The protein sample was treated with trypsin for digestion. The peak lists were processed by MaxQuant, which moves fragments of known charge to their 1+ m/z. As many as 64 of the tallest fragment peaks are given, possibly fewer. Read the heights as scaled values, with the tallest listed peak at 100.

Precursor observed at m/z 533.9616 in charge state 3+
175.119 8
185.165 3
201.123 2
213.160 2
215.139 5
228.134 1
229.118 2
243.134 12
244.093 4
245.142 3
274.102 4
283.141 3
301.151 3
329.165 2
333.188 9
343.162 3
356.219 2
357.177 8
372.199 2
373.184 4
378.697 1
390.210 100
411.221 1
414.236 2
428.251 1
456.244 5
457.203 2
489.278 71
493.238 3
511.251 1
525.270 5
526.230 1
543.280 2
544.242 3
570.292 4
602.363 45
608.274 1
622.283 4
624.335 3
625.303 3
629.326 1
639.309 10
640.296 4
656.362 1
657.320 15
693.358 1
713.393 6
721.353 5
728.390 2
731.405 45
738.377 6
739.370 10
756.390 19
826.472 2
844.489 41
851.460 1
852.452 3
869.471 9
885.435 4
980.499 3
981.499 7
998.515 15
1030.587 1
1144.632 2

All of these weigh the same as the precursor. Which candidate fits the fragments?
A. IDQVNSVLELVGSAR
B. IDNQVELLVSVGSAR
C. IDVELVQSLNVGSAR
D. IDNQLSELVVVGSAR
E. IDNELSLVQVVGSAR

A, peptide IDQVNSVLELVGSAR. Looking at matched b and y ions, we get 18 for A, 9 for B, 6 for C, 7 for D and 7 for E.

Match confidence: 0.99
Assigned peaks: 390.210 (y4), 489.278 (y5), 602.363 (y6), 731.405 (y7), 844.489 (y8), 756.390 (b7), 998.515 (b9), 657.320 (b6), 243.134 (int(LE)), 639.309 (b6-H2O), 333.188 (y3), 869.471 (b8), 357.177 (b3), 175.119 (y1), 738.377 (b7-H2O), 713.393 (y7-H2O), 215.139 (int(LE-CO)), 456.244 (b4), 373.184 (y4-NH3), 640.296 (b6-NH3), 570.292 (b5), 244.093 (int(DQ)), 185.165 (int(VL-CO)), 852.452 (b8-NH3), 343.162 (int(DQV)), 301.151 (int(VNS)), 980.499 (b9-H2O), 245.142 (y5++), 283.141 (int(VNS-H2O)), 457.203 (int(DQVN)), 372.199 (y4-H2O), 201.123 (a2), 229.118 (b2), 213.160 (int(VL)), 728.390 (a7), 414.236 (y8-NH3++), 1144.632 (y11), 356.219 (int(LEL)), 826.472 (y8-H2O), 228.134 (int(QV)), 851.460 (b8-H2O), 629.326 (a6), 428.251 (a4), 1030.587 (y10)